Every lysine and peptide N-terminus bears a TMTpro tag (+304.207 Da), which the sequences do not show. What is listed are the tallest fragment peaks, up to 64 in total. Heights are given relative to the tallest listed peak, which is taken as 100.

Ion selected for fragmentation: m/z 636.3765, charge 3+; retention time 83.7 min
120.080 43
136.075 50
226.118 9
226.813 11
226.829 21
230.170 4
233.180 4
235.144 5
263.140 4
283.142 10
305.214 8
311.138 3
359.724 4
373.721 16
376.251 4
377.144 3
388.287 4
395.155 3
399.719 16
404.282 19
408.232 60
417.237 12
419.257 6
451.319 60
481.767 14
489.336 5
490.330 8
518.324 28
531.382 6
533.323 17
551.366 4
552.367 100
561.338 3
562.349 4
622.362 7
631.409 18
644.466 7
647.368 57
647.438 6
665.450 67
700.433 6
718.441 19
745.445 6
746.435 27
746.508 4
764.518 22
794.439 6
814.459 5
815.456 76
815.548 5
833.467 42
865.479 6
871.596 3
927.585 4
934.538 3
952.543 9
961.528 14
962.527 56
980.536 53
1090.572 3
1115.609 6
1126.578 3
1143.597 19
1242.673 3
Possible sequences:
  VENVSFYVLTK - 99%
Mods: only the fixed ones; Explained intensity: 69%; Cleavages seen: 10 of 10; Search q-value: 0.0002; Protein: MotA/TolQ/ExbB proton channel domain-containing protein (Bd1168, Q6MNS0); Residues: 62-72; Order not fixed by the main ion series: none
Annotation: imm. F 120.080, imm. Y 136.075, int. YV-CO 235.144, int. YV 263.140, int. FY-CO 283.142, intact tag 305.214, int. FY 311.138, b_1 404.282, y_1 451.319, b_2 533.323, y_2 552.367, y_8-NH3^2+ 622.362, b_3 647.368, y_3-H2O 647.438, y_3 665.450, b_4 746.435, y_4-H2O 746.508, y_4 764.518, b_5-H2O 815.456, b_5 833.467, y_5 927.585, a_6 952.543, b_6-H2O 962.527, b_6 980.536, a_7 1115.609, b_7-NH3 1126.578, b_7 1143.597, b_8 1242.673
Further peaks fit a co-eluting peptide: GGVISPQPAFMQLVR, charge 3, m/z 635.36; its peaks: b_2 419.257, b_3 518.324, b_4 631.409, b_5 718.441, y_8 961.528

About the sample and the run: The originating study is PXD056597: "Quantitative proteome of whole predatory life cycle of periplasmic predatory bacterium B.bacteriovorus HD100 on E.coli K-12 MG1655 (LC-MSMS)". The sample analysed here came from Bdellovibrio bacteriovorus HD100. Recorded for this sample: strain: HD100 and K-12 MG1655; material: cell pellet; genotype: wild type; medium: Ca/HEPES buffer. Digestion enzyme: trypsin. The mass spectrometer was Orbitrap Fusion Lumos.